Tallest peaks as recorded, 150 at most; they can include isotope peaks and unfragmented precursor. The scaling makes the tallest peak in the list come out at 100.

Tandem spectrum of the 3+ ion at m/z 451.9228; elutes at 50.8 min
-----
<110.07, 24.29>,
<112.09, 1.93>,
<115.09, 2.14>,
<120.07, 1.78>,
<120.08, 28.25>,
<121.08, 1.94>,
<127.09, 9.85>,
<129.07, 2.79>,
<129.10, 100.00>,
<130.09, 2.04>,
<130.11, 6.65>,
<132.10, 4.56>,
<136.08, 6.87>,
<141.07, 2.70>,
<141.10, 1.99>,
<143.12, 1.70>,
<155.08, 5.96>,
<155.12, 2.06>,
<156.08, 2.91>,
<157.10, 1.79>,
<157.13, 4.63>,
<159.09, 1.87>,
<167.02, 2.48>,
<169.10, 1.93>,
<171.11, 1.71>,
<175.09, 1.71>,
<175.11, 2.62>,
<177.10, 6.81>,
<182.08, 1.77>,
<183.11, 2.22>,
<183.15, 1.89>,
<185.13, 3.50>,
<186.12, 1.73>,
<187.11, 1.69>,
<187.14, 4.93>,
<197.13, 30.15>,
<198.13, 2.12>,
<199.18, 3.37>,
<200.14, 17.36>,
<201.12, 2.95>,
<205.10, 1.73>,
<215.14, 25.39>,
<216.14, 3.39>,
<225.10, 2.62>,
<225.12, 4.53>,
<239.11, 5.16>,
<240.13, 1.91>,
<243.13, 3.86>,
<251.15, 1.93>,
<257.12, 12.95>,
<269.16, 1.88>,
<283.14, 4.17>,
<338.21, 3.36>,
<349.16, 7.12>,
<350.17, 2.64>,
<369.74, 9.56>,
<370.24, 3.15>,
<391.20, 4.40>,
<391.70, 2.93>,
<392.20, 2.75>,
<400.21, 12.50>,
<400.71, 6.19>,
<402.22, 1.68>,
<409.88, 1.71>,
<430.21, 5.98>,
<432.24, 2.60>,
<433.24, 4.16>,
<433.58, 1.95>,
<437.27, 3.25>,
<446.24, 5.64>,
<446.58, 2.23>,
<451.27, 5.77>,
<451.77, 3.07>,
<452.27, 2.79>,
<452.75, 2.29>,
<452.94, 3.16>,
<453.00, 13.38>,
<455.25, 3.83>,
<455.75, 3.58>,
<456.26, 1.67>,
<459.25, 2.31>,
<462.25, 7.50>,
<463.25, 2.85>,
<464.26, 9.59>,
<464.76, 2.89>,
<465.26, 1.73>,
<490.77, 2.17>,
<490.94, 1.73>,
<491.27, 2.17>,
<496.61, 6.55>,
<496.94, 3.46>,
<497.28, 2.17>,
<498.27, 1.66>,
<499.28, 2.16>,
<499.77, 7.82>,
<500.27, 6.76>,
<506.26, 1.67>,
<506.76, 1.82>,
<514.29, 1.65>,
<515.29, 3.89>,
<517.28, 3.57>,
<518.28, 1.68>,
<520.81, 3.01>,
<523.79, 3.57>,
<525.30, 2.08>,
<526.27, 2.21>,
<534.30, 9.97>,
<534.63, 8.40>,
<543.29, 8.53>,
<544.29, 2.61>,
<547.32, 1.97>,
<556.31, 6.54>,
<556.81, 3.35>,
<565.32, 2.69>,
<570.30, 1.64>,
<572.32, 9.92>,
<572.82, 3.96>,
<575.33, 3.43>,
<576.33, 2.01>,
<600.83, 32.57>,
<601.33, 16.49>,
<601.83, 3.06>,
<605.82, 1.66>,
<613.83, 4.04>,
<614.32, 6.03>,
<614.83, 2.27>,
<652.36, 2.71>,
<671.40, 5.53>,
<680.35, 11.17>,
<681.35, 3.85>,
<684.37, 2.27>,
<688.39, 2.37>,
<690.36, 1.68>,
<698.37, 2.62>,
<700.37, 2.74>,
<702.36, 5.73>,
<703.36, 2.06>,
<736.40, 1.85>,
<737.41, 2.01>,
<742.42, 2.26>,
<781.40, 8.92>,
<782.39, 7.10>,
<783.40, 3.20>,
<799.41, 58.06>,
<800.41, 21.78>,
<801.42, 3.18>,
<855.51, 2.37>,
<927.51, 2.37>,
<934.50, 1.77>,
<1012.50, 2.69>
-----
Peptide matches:
#1 ELLAKPGQFIHT 0.99
Molecular formula: C63H100N16O17
Calculated mass: 1352.7452 Da
Precursor error: +1.0 ppm
Matched intensity: 40%
Cleavages seen: 8 of 11
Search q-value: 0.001
Species: Homo sapiens
Order taken from the database: E1-L2, G7-Q8, F9-I10
Explained peaks: immonium H 110.07; y1 120.07; immonium F 120.08; immonium F M+1 121.08; y2++ 129.07; a2 215.14; b2-H2O 225.12; y2-H2O 239.11; b2 243.13; y2 257.12; PGQ internal 283.14; b3-H2O 338.21; y7-H2O++ 391.20; y7-H2O++ M+1 391.70; y7-H2O++ M+2 392.20; y7++ 400.21; y7++ M+1 400.71; PGQF internal 430.21; precursor-NH3+++ 446.24; precursor-NH3+++ M+1 446.58; y8-H2O++ 455.25; y8-NH3++ 455.75; y8++ 464.26; y8++ M+1 464.76; y8++ M+2 465.26; y9-H2O++ 490.77; y9++ 499.77; y9++ M+1 500.27; y4 517.28; y4 M+1 518.28; PGQFI internal 543.29; PGQFI internal M+1 544.29; y10-H2O++ 547.32; y10++ 556.31; y10++ M+1 556.81; PGQFIH internal 680.35; y6 702.36; y6 M+1 703.36; y7-H2O 781.40; y7-NH3 782.39; y7-NH3 M+1 783.40; y7 799.41; y7 M+1 800.41; y7 M+2 801.42; y8 927.51

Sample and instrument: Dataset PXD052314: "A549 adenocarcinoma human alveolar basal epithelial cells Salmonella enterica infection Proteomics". Organisms in this study: Escherichia coli and Homo sapiens. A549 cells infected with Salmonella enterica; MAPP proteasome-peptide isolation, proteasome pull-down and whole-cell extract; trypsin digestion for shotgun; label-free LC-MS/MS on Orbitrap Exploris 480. Conditions of this sample: strain: A549; material: cells. No protease digestion was performed before the peptides were measured. Fragmentation was carried out by HCD, with Orbitrap Exploris 480 as the instrument.